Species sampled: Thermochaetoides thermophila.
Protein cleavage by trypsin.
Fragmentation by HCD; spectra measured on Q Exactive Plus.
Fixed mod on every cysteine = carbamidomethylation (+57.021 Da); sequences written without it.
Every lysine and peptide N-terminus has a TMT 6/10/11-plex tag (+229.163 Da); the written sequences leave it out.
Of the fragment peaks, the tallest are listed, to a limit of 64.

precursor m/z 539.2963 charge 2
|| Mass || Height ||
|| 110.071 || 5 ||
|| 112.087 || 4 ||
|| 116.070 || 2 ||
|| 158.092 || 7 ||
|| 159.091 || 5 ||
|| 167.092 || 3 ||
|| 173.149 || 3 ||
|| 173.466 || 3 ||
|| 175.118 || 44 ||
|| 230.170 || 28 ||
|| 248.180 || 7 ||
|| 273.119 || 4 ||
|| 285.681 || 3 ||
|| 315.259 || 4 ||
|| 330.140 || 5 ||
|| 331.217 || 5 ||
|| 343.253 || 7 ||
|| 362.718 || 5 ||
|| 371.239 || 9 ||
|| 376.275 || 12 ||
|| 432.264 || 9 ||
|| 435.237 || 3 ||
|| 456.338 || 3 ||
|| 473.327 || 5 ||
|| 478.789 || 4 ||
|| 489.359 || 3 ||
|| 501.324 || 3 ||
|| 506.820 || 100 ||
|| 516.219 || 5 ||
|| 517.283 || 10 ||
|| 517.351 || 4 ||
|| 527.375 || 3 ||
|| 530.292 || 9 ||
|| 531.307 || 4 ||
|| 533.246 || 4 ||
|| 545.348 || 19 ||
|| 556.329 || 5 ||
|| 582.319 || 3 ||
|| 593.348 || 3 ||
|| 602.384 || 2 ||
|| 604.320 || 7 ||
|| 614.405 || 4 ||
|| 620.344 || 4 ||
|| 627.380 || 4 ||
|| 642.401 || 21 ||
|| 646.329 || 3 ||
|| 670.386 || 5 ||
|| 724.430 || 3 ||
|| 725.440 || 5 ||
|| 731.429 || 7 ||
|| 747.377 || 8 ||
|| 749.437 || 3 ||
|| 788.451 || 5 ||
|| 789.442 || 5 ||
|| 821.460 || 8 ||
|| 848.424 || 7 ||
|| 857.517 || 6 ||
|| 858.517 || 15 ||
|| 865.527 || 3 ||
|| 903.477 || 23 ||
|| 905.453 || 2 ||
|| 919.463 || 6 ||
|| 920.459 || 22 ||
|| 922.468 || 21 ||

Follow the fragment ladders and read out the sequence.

For precursor m/z 539.2963 and charge 2+: neutral mass 1076.578 Da.

From a start of water plus a proton (19.018), the y ions read from the C-terminal end:
y1 175.118: +156.100 = R
y? 533.246: +358.128 = a gap (residues unknown)
y? 646.329: +113.083 = L/I
y? 747.377: +101.048 = T
Gap from the last y ion to MH+: 330.21 = T with the terminal +229.16

Reading from the N-terminal end, the b series starts at a proton (1.007):
b1 331.217: +330.210 = T with the terminal +229.16
b2 432.264: +101.047 = T
b3 545.348: +113.084 = L/I
b4 731.429: +186.081 = W
b5 788.451: +57.022 = G
b6 903.477: +115.026 = D
What remains between the final b ion and the whole peptide (MH+, less water)? 156.10 = R

Assigned peptide TTIWGDR, theoretical mass 1076.582 Da. Caveat: nothing in these steps tells L from I.

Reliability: high
Ions assigned:
- 175.12: y1
- 533.25: y4
- 646.33: y5
- 747.38: y6
- 331.22: b1
- 432.26: b2
- 545.35: b3
- 731.43: b4
- 788.45: b5
- 903.48: b6
- 158.09: y1-NH3
- 273.12: y2-NH3
- 330.14: y3-NH3
- 516.22: y4-NH3
- 517.35: a3
- 530.29: precursor-H2O^2
- 112.09: immonium R-NH3
- 159.09: immonium W
- 230.17: cleaved tag
Apparently also in the isolation window: IIADM(ox)IR, 2+, precursor 538.82. Ions: y3 435.24, b2 456.34, b3 527.38, b4 642.40, b5 789.44